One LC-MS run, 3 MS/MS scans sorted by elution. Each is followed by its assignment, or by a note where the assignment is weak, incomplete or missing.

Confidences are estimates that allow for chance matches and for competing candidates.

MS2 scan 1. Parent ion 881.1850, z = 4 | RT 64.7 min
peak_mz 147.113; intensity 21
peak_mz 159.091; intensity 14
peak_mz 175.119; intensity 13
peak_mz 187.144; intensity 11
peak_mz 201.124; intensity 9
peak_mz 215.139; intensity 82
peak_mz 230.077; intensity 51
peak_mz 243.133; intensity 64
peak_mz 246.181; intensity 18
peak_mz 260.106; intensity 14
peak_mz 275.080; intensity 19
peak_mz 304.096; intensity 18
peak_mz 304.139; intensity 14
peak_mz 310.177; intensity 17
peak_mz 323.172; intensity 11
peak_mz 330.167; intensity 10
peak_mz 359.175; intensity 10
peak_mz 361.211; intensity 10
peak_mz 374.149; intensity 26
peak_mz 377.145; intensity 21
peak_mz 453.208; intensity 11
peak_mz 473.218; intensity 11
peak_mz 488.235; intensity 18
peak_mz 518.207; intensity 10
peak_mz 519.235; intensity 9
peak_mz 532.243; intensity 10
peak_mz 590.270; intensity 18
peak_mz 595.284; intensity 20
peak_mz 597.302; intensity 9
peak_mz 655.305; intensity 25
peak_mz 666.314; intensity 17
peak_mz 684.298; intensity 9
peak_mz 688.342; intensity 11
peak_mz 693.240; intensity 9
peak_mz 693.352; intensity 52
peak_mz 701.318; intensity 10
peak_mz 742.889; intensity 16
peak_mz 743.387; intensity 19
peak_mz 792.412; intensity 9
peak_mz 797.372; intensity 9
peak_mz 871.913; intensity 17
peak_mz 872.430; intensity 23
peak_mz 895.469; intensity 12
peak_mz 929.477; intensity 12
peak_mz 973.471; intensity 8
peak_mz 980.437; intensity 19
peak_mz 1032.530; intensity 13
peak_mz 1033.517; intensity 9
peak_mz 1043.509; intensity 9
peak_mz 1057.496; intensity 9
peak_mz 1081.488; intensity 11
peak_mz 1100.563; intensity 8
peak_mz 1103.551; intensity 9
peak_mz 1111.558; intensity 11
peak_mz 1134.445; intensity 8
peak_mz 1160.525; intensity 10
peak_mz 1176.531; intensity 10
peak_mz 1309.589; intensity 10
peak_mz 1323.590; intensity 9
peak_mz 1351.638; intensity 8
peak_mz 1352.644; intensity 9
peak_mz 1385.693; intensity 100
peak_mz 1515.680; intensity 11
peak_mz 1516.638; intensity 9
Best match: IEPSSSHVAEGQTLDLNC[Carbamidomethyl]VVPGQAHAQVTWYK
ID confidence: 90%
Peak annotations:
peak_mz 147.113; intensity 21; ion y1
peak_mz 159.091; intensity 14; ion W immonium
peak_mz 175.119; intensity 13; ion ?
peak_mz 187.144; intensity 11; ion ?
peak_mz 201.124; intensity 9; ion int VT
peak_mz 215.139; intensity 82; ion a2
peak_mz 230.077; intensity 51; ion ?
peak_mz 243.133; intensity 64; ion b2
peak_mz 246.181; intensity 18; ion ?
peak_mz 260.106; intensity 14; ion int C[Carbamidomethyl]V
peak_mz 275.080; intensity 19; ion int NC[Carbamidomethyl]
peak_mz 304.096; intensity 18; ion ?
peak_mz 304.139; intensity 14; ion ?
peak_mz 310.177; intensity 17; ion y2
peak_mz 323.172; intensity 11; ion ?
peak_mz 330.167; intensity 10; ion int TLD
peak_mz 359.175; intensity 10; ion int C[Carbamidomethyl]VV
peak_mz 361.211; intensity 10; ion ?
peak_mz 374.149; intensity 26; ion int NC[Carbamidomethyl]V
peak_mz 377.145; intensity 21; ion ?
peak_mz 453.208; intensity 11; ion ?
peak_mz 473.218; intensity 11; ion int NC[Carbamidomethyl]VV
peak_mz 488.235; intensity 18; ion ?
peak_mz 518.207; intensity 10; ion ?
peak_mz 519.235; intensity 9; ion ?
peak_mz 532.243; intensity 10; ion ?
peak_mz 590.270; intensity 18; ion ?
peak_mz 595.284; intensity 20; ion int PSSSHV
peak_mz 597.302; intensity 9; ion y4
peak_mz 655.305; intensity 25; ion ?
peak_mz 666.314; intensity 17; ion ?
peak_mz 684.298; intensity 9; ion ?
peak_mz 688.342; intensity 11; ion ?
peak_mz 693.240; intensity 9; ion ?
peak_mz 693.352; intensity 52; ion y12²⁺
peak_mz 701.318; intensity 10; ion ?
peak_mz 742.889; intensity 16; ion y13²⁺
peak_mz 743.387; intensity 19; ion y13²⁺ 13C
peak_mz 792.412; intensity 9; ion y14²⁺
peak_mz 797.372; intensity 9; ion ?
peak_mz 871.913; intensity 17; ion ?
peak_mz 872.430; intensity 23; ion y15²⁺
peak_mz 895.469; intensity 12; ion y7
peak_mz 929.477; intensity 12; ion ?
peak_mz 973.471; intensity 8; ion ?
peak_mz 980.437; intensity 19; ion ?
peak_mz 1032.530; intensity 13; ion y8
peak_mz 1033.517; intensity 9; ion ?
peak_mz 1043.509; intensity 9; ion y18²⁺
peak_mz 1057.496; intensity 9; ion ?
peak_mz 1081.488; intensity 11; ion ?
peak_mz 1100.563; intensity 8; ion ?
peak_mz 1103.551; intensity 9; ion y9
peak_mz 1111.558; intensity 11; ion ?
peak_mz 1134.445; intensity 8; ion ?
peak_mz 1160.525; intensity 10; ion ?
peak_mz 1176.531; intensity 10; ion ?
peak_mz 1309.589; intensity 10; ion ?
peak_mz 1323.590; intensity 9; ion ?
peak_mz 1351.638; intensity 8; ion ?
peak_mz 1352.644; intensity 9; ion ?
peak_mz 1385.693; intensity 100; ion y12
peak_mz 1515.680; intensity 11; ion ?
peak_mz 1516.638; intensity 9; ion ?

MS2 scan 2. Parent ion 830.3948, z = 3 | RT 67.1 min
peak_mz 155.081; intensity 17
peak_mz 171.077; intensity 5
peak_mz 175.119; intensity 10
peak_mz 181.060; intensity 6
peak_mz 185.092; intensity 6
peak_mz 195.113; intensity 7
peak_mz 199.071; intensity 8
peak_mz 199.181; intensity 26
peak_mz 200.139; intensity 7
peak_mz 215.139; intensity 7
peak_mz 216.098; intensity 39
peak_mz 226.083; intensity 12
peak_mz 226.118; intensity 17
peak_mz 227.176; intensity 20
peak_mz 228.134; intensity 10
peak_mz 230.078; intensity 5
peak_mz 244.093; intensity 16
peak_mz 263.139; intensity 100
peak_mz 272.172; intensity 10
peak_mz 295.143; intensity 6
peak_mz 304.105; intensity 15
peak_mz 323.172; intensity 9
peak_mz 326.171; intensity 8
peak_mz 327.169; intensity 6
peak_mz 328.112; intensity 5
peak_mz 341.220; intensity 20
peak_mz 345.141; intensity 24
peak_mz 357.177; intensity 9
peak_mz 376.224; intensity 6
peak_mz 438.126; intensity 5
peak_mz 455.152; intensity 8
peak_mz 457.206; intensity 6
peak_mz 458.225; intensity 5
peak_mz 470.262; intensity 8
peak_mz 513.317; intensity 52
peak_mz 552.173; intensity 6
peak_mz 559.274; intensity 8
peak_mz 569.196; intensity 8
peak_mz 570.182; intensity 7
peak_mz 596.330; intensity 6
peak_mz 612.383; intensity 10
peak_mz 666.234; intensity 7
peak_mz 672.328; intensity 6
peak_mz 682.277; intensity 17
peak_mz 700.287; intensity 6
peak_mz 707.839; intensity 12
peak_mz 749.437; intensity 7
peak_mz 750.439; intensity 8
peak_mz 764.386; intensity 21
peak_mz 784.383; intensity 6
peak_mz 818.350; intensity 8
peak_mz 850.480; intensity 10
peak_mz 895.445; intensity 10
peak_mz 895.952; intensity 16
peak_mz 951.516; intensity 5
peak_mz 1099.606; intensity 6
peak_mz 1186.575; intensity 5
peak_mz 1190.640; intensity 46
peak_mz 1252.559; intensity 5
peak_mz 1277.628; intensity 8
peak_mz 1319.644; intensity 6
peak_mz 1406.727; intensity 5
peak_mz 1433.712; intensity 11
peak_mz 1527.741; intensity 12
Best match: ENGGDNLPSPTGSGDRPLPDHIPF
ID confidence: 60%
Peak annotations:
peak_mz 155.081; intensity 17; ion ?
peak_mz 171.077; intensity 5; ion ?
peak_mz 175.119; intensity 10; ion ?
peak_mz 181.060; intensity 6; ion ?
peak_mz 185.092; intensity 6; ion ?
peak_mz 195.113; intensity 7; ion ?
peak_mz 199.071; intensity 8; ion ?
peak_mz 199.181; intensity 26; ion ?
peak_mz 200.139; intensity 7; ion ?
peak_mz 215.139; intensity 7; ion ?
peak_mz 216.098; intensity 39; ion a2
peak_mz 226.083; intensity 12; ion b2-H2O
peak_mz 226.118; intensity 17; ion ?
peak_mz 227.176; intensity 20; ion ?
peak_mz 228.134; intensity 10; ion ?
peak_mz 230.078; intensity 5; ion int GGD
peak_mz 244.093; intensity 16; ion b2
peak_mz 263.139; intensity 100; ion y2
peak_mz 272.172; intensity 10; ion ?
peak_mz 295.143; intensity 6; ion ?
peak_mz 304.105; intensity 15; ion ?
peak_mz 323.172; intensity 9; ion ?
peak_mz 326.171; intensity 8; ion int LPD
peak_mz 327.169; intensity 6; ion ?
peak_mz 328.112; intensity 5; ion ?
peak_mz 341.220; intensity 20; ion ?
peak_mz 345.141; intensity 24; ion ?
peak_mz 357.177; intensity 9; ion ?
peak_mz 376.224; intensity 6; ion y3
peak_mz 438.126; intensity 5; ion ?
peak_mz 455.152; intensity 8; ion b5-H2O
peak_mz 457.206; intensity 6; ion ?
peak_mz 458.225; intensity 5; ion ?
peak_mz 470.262; intensity 8; ion ?
peak_mz 513.317; intensity 52; ion ?
peak_mz 552.173; intensity 6; ion ?
peak_mz 559.274; intensity 8; ion ?
peak_mz 569.196; intensity 8; ion b6-H2O
peak_mz 570.182; intensity 7; ion b6-NH3
peak_mz 596.330; intensity 6; ion ?
peak_mz 612.383; intensity 10; ion ?
peak_mz 666.234; intensity 7; ion ?
peak_mz 672.328; intensity 6; ion ?
peak_mz 682.277; intensity 17; ion b7-H2O
peak_mz 700.287; intensity 6; ion b7
peak_mz 707.839; intensity 12; ion ?
peak_mz 749.437; intensity 7; ion ?
peak_mz 750.439; intensity 8; ion ?
peak_mz 764.386; intensity 21; ion ?
peak_mz 784.383; intensity 6; ion ?
peak_mz 818.350; intensity 8; ion ?
peak_mz 850.480; intensity 10; ion ?
peak_mz 895.445; intensity 10; ion y17²⁺
peak_mz 895.952; intensity 16; ion y17²⁺ 13C
peak_mz 951.516; intensity 5; ion ?
peak_mz 1099.606; intensity 6; ion ?
peak_mz 1186.575; intensity 5; ion ?
peak_mz 1190.640; intensity 46; ion ?
peak_mz 1252.559; intensity 5; ion ?
peak_mz 1277.628; intensity 8; ion ?
peak_mz 1319.644; intensity 6; ion ?
peak_mz 1406.727; intensity 5; ion ?
peak_mz 1433.712; intensity 11; ion ?
peak_mz 1527.741; intensity 12; ion ?

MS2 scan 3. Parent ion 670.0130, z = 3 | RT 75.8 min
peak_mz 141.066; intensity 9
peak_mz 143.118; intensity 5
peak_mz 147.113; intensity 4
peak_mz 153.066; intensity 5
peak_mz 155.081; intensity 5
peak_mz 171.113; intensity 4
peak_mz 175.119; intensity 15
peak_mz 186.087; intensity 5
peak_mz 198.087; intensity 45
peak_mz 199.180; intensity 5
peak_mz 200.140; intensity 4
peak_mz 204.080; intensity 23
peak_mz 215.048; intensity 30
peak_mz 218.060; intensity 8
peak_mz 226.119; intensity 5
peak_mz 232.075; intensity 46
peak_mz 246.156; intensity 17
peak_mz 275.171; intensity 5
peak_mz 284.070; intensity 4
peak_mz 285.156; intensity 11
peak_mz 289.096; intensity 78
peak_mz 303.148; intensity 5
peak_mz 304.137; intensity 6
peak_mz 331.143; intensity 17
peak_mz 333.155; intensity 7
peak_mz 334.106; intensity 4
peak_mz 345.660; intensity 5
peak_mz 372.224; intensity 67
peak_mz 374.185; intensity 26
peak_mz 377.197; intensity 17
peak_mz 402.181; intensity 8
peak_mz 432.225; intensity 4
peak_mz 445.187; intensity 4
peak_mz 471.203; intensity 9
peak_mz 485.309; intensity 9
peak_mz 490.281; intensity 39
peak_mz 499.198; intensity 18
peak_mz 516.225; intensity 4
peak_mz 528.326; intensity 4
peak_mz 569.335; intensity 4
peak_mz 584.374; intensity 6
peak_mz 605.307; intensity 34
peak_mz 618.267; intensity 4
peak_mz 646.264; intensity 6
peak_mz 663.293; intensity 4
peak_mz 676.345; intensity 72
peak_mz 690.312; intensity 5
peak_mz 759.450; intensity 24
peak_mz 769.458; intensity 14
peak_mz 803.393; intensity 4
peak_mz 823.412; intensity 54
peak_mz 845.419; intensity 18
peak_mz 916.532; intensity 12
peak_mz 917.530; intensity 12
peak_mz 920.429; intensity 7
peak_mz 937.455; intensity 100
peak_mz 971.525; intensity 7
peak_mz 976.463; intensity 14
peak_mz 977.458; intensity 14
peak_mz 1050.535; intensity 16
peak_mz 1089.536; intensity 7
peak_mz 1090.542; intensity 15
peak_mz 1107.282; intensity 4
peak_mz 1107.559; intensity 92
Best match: HAC[Carbamidomethyl]HALLYAPDPGLLFGR
ID confidence: 90%
Peak annotations:
peak_mz 141.066; intensity 9; ion ?
peak_mz 143.118; intensity 5; ion ?
peak_mz 147.113; intensity 4; ion ?
peak_mz 153.066; intensity 5; ion ?
peak_mz 155.081; intensity 5; ion ?
peak_mz 171.113; intensity 4; ion ?
peak_mz 175.119; intensity 15; ion y1
peak_mz 186.087; intensity 5; ion ?
peak_mz 198.087; intensity 45; ion ?
peak_mz 199.180; intensity 5; ion ?
peak_mz 200.140; intensity 4; ion ?
peak_mz 204.080; intensity 23; ion ?
peak_mz 215.048; intensity 30; ion ?
peak_mz 218.060; intensity 8; ion ?
peak_mz 226.119; intensity 5; ion ?
peak_mz 232.075; intensity 46; ion ?
peak_mz 246.156; intensity 17; ion ?
peak_mz 275.171; intensity 5; ion ?
peak_mz 284.070; intensity 4; ion ?
peak_mz 285.156; intensity 11; ion ?
peak_mz 289.096; intensity 78; ion ?
peak_mz 303.148; intensity 5; ion ?
peak_mz 304.137; intensity 6; ion ?
peak_mz 331.143; intensity 17; ion ?
peak_mz 333.155; intensity 7; ion ?
peak_mz 334.106; intensity 4; ion ?
peak_mz 345.660; intensity 5; ion b6²⁺
peak_mz 372.224; intensity 67; ion ?
peak_mz 374.185; intensity 26; ion ?
peak_mz 377.197; intensity 17; ion ?
peak_mz 402.181; intensity 8; ion ?
peak_mz 432.225; intensity 4; ion ?
peak_mz 445.187; intensity 4; ion ?
peak_mz 471.203; intensity 9; ion ?
peak_mz 485.309; intensity 9; ion ?
peak_mz 490.281; intensity 39; ion ?
peak_mz 499.198; intensity 18; ion ?
peak_mz 516.225; intensity 4; ion ?
peak_mz 528.326; intensity 4; ion ?
peak_mz 569.335; intensity 4; ion ?
peak_mz 584.374; intensity 6; ion ?
peak_mz 605.307; intensity 34; ion ?
peak_mz 618.267; intensity 4; ion ?
peak_mz 646.264; intensity 6; ion ?
peak_mz 663.293; intensity 4; ion ?
peak_mz 676.345; intensity 72; ion ?
peak_mz 690.312; intensity 5; ion b6
peak_mz 759.450; intensity 24; ion y7
peak_mz 769.458; intensity 14; ion ?
peak_mz 803.393; intensity 4; ion b7
peak_mz 823.412; intensity 54; ion ?
peak_mz 845.419; intensity 18; ion ?
peak_mz 916.532; intensity 12; ion ?
peak_mz 917.530; intensity 12; ion ?
peak_mz 920.429; intensity 7; ion ?
peak_mz 937.455; intensity 100; ion ?
peak_mz 971.525; intensity 7; ion y9
peak_mz 976.463; intensity 14; ion ?
peak_mz 977.458; intensity 14; ion ?
peak_mz 1050.535; intensity 16; ion ?
peak_mz 1089.536; intensity 7; ion ?
peak_mz 1090.542; intensity 15; ion ?
peak_mz 1107.282; intensity 4; ion ?
peak_mz 1107.559; intensity 92; ion ?
Likely interfering peptide: AC[Carbamidomethyl]GLNFADLMAR (2+), giving 232.075 = b2, 246.156 = y2, 289.096 = b3, 377.197 = y3, 402.181 = b4, 490.281 = y4, 516.225 = b5, 605.307 = y5, 663.293 = b6, 676.345 = y6, 823.412 = y7, 937.455 = y8, 1050.535 = y9, 1107.559 = y10

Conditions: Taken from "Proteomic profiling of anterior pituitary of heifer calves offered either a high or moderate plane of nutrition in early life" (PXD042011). Sample source (organism): Bos taurus. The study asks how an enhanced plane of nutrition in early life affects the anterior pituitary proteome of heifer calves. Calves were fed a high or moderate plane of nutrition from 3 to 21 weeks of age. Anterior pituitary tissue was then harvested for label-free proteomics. Recorded for this sample: material: anterior pituitary; time: 21 weeks of age. Digested with trypsin. Setup: Q Exactive HF, HCD.